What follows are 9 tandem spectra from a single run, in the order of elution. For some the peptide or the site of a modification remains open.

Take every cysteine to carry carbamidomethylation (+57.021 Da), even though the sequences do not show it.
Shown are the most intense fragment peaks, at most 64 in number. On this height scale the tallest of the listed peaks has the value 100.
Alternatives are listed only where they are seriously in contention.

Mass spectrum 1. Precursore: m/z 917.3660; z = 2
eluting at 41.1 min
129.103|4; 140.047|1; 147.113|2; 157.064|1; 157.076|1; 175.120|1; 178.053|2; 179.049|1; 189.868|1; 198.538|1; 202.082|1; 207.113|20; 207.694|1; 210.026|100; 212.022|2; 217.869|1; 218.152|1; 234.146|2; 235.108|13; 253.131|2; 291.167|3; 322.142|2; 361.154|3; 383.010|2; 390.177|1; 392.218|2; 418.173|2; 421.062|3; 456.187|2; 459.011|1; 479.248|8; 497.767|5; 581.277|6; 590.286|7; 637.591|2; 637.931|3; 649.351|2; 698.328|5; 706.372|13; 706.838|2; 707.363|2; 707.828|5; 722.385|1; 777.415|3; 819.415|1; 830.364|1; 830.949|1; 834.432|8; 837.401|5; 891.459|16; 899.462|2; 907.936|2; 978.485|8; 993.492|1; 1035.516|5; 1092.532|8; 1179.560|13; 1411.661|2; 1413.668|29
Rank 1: no confident match

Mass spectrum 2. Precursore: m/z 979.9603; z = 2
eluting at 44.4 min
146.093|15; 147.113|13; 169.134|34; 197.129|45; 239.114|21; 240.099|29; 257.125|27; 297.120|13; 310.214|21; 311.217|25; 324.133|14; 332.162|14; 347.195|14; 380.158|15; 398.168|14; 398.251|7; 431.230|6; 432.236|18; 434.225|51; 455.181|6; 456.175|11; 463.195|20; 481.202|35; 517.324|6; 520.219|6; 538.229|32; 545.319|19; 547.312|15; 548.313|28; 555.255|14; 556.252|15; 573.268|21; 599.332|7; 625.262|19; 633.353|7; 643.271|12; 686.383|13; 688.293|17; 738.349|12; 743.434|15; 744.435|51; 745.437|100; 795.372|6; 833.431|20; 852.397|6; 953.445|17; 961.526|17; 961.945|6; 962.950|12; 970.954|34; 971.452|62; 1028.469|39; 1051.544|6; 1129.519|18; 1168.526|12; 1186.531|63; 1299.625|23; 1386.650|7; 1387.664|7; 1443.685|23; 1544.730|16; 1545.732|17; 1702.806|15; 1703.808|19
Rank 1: none found

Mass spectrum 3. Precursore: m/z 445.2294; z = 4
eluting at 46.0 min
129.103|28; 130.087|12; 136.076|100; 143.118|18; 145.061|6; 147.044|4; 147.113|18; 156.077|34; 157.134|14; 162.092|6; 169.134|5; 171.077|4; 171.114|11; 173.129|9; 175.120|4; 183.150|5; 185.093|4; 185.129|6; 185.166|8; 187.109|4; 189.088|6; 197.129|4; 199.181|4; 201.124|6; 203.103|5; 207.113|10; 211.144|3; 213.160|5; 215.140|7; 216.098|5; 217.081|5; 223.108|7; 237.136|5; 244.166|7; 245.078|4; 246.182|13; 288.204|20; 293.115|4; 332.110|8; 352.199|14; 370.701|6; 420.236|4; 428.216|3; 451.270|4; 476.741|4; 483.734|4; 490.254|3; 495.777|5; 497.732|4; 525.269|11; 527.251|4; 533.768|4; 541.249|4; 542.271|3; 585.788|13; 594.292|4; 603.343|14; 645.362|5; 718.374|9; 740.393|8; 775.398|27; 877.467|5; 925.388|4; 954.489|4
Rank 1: no reliable match

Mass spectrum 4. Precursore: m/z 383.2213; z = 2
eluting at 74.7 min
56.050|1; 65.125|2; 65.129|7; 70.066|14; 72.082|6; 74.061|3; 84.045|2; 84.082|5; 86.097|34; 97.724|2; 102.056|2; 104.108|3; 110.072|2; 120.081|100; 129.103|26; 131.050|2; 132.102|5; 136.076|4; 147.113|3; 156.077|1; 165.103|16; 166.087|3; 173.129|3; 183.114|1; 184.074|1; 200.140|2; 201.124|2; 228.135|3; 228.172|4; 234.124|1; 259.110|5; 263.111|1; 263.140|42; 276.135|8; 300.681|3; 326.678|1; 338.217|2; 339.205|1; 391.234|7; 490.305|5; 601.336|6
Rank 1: no peptide assigned

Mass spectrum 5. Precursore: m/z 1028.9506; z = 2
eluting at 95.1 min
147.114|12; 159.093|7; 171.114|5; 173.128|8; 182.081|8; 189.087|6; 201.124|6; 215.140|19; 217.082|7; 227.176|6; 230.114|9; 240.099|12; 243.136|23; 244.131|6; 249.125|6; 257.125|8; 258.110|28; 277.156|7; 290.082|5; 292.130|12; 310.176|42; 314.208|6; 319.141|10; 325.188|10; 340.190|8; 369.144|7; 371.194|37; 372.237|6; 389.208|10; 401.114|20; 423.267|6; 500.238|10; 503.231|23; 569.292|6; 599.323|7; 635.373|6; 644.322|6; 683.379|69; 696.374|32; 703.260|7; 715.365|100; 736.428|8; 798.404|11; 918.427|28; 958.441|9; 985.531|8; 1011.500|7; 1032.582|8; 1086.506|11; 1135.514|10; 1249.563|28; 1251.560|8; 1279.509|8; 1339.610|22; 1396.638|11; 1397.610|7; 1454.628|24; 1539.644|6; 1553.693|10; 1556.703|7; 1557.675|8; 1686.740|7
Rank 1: not identified

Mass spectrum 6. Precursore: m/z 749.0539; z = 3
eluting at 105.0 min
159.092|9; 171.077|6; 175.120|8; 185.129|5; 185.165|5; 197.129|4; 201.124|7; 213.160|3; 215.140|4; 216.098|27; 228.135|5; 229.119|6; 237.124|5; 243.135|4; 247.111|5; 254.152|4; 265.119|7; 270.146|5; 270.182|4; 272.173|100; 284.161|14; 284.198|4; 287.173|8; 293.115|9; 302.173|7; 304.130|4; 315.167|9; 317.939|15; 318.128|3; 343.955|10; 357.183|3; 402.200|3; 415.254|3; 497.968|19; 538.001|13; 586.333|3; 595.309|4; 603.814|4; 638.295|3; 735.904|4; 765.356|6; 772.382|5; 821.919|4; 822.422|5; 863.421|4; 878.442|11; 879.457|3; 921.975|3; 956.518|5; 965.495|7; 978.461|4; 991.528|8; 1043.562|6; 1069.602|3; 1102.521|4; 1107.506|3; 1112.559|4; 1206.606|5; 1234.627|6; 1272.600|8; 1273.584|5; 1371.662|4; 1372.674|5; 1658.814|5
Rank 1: not identified

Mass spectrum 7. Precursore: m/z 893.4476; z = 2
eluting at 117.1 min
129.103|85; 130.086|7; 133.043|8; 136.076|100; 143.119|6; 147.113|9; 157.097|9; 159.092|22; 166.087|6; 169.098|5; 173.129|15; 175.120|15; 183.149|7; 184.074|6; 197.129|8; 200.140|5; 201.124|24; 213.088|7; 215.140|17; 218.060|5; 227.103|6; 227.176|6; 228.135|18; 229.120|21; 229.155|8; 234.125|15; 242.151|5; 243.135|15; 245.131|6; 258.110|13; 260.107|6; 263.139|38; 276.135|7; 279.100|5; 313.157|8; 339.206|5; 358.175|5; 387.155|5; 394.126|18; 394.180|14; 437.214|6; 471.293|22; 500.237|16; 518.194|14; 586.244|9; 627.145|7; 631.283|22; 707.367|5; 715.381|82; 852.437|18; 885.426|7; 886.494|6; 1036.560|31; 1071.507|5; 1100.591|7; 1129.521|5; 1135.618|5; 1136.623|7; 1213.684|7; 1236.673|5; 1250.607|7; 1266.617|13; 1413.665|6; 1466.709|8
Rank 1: no peptide assigned

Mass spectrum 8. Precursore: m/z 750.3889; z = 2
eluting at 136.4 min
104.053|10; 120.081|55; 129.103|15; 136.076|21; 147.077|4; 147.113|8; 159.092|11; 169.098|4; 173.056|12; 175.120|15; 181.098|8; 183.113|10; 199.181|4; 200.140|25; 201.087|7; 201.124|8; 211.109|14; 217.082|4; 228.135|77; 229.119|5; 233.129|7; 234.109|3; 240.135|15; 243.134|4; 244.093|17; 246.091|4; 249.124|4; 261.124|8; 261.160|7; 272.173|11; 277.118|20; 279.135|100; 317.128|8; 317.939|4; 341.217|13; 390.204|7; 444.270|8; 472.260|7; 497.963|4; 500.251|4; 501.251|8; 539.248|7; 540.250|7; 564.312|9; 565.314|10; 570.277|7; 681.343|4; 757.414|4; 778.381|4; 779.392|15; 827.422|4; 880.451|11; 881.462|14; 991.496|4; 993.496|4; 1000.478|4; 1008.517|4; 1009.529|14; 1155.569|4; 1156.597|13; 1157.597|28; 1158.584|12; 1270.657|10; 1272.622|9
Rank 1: NLDTGLEWLWPR
Match probability: 0.50
Peaks accounted for: 228.135 [b(2)], 1157.597 [y(9)], 200.140 [a(2)], 175.120 [y(1)], 211.109 [b(2)-NH3], 272.173 [y(2)], 159.092 [imm. W], 1272.622 [y(10)], 757.414 [y(5)]

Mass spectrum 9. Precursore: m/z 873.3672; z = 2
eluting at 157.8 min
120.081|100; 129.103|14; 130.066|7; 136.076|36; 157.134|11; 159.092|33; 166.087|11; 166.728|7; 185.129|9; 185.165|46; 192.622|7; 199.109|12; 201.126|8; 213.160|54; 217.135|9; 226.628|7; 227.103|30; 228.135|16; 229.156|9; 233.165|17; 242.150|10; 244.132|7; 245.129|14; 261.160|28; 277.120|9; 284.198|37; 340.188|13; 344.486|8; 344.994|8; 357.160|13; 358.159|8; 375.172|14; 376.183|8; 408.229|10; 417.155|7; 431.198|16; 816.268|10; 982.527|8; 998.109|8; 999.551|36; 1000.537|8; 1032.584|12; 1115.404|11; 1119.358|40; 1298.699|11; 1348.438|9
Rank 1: no reliable match

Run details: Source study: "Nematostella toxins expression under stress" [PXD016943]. Organism(s): Nematostella vectensis. Experimental condition: material: whole polyps (3 females pooled); strain: North Carolina population; treatment: control (20 °C, normal conditions). The protease used was trypsin. Mass spectrometer: Q Exactive. Fragmentation method: HCD.